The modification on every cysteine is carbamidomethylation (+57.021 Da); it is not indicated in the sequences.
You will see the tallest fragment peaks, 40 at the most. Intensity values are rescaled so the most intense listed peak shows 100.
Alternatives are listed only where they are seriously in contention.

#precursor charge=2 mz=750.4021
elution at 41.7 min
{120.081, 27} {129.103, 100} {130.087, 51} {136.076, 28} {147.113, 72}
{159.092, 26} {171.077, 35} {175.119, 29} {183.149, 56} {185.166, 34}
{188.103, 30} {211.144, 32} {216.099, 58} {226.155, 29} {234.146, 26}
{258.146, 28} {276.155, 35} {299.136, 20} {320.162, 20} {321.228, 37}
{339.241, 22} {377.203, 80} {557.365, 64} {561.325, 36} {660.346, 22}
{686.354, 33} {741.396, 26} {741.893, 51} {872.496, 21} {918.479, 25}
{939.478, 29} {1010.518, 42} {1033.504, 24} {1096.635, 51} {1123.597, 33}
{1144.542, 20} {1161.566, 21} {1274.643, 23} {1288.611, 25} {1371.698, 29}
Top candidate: KPIQDELDAITEK
Estimated confidence: 99%
Lower-ranked matches: n/a
PTMs: none | Calculated mass: 1498.7879 Da | Backbone bonds with an ion: 10 of 12
Explained peaks: {"y1-H2O": 129.103, "y1-NH3": 130.087, "y1": 147.113, "internal-PI-CO": 183.149, "internal-PI": 211.144, "b2": 226.155, "y2-H2O": 258.146, "y2": 276.155, "b3-H2O": 321.228, "b3": 339.241, "y3": 377.203, "y5": 561.325, "y12++": 686.354, "p-H2O++": 741.396, "p-NH3++": 741.893, "y8": 918.479, "b8": 939.478, "b9": 1010.518, "y9": 1033.504, "b10": 1123.597, "y10-NH3": 1144.542, "y10": 1161.566, "y11": 1274.643, "y12": 1371.698}

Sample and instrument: enzyme=trypsin. The fragmentation method was HCD.